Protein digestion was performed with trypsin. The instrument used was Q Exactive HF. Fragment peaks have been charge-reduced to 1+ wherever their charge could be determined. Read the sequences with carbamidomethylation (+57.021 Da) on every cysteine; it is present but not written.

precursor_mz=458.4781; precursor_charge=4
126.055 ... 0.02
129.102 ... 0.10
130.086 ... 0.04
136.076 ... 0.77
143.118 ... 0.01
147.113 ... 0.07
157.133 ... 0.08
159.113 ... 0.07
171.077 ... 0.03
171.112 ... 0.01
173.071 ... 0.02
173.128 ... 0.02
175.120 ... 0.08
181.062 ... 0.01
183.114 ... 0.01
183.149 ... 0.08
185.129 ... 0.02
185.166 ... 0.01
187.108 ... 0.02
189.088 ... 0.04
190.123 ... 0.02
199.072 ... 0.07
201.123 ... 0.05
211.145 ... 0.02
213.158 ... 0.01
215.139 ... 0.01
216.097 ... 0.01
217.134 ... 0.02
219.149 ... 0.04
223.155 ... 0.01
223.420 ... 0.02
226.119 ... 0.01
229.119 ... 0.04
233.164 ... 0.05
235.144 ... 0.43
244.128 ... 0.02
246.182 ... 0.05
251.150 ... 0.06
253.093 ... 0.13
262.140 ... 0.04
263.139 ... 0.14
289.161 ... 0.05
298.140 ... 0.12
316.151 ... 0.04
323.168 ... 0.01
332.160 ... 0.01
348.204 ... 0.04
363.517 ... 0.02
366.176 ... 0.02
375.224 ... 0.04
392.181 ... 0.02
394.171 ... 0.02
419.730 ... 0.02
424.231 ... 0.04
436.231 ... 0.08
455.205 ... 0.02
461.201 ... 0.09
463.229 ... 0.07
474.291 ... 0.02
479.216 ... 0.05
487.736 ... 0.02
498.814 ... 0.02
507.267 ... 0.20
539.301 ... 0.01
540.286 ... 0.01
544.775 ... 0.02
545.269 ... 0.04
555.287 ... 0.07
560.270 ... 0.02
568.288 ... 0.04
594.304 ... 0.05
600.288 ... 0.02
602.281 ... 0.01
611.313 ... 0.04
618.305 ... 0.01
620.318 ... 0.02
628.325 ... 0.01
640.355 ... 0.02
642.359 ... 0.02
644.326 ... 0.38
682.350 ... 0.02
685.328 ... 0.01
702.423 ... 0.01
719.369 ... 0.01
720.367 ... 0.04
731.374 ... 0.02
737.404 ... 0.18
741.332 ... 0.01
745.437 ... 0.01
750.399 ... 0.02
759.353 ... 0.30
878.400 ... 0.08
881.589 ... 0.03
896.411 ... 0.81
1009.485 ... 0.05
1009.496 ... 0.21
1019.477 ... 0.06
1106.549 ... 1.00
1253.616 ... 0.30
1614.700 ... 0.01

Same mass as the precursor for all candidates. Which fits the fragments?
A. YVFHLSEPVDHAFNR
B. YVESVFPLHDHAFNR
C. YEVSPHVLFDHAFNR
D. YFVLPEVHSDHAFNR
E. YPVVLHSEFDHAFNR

B.

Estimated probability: 99%
Explained peaks: imm. Y at 136.076; internal-SV-CO at 159.113; y1 at 175.120; internal-PL-CO at 183.149; internal-SV at 187.108; internal-VE-CO at 201.123; internal-PL at 211.145; internal-LH-CO at 223.155; internal-VE at 229.119; a2 at 235.144; internal-LH at 251.150; internal-HD at 253.093; b2 at 263.139; y2 at 289.161; internal-VES-H2O at 298.140; internal-VES at 316.151; internal-PLH at 348.204; internal-LHD at 366.176; b3 at 392.181; y3 at 436.231; b4-H2O at 461.201; internal-PLHD at 463.229; b4 at 479.216; y4 at 507.267; y9-H2O++ at 544.775; y9-NH3++ at 545.269; b5-H2O at 560.270; internal-PLHDH at 600.288; y10-H2O++ at 618.305; y5 at 644.326; y12++ at 720.367; y6 at 759.353; y7-H2O at 878.400; y7 at 896.411; y8 at 1009.496; y9 at 1106.549; y10 at 1253.616